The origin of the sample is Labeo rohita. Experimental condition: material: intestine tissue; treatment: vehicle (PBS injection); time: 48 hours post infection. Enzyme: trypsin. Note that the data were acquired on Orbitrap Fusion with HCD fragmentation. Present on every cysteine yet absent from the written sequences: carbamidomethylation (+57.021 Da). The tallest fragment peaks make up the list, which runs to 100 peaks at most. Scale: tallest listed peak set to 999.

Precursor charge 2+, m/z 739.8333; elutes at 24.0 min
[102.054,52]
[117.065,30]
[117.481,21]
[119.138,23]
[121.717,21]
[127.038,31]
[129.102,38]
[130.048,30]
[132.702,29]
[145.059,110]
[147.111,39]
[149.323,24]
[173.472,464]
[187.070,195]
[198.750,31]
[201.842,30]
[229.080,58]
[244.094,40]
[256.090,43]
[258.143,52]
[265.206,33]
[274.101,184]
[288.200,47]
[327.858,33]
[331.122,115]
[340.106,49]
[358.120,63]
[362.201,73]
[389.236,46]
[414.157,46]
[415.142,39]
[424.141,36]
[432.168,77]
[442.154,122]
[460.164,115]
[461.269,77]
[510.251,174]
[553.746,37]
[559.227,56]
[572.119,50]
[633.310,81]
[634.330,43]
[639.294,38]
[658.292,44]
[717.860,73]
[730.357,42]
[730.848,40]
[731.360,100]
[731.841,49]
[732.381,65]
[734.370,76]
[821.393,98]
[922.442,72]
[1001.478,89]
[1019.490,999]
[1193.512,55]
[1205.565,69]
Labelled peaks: 147.11 = y1+ +K, 362.20 = y3+ +SQ, 461.27 = y4+ +V, 633.31 = y6+ +GD, 734.37 = y7+ +T, 821.39 = y8+ +S, 922.44 = y9+ +T, 1019.49 = y10+ +P, 510.25 = y10++, 1205.57 = y12+ +GE, 145.06 = b2+ +SG, 274.10 = b3+ +E, 331.12 = b4+ +G, 460.16 = b5+ +E, 129.10 = y1-H2O+, 258.14 = y2-NH3+, 1001.48 = y10-H2O+, 256.09 = b3-H2O+, 442.15 = b5-H2O+, 117.07 = a2+, 432.17 = a5+, 187.07 = internal GE, 102.05 = immonium E
What it could be:
* SGEGEPTSTGDVSQK 99%
PTMs: none
Chemical formula: C58H95N17O28
Calculated monoisotopic mass: 1477.6532 Da
Error: -0.8 ppm
Share of listed intensity explained: 61%
Bonds covered: 11 of 14
Protein match: Single-stranded DNA-binding protein, mitochondrial (H4Q32_021914, A0ABQ8MSL7)
Residues: 66-80
Protein's organism: Labeo rohita
Residues the ladder does not order: S1-G2, G10-D11, S13-Q14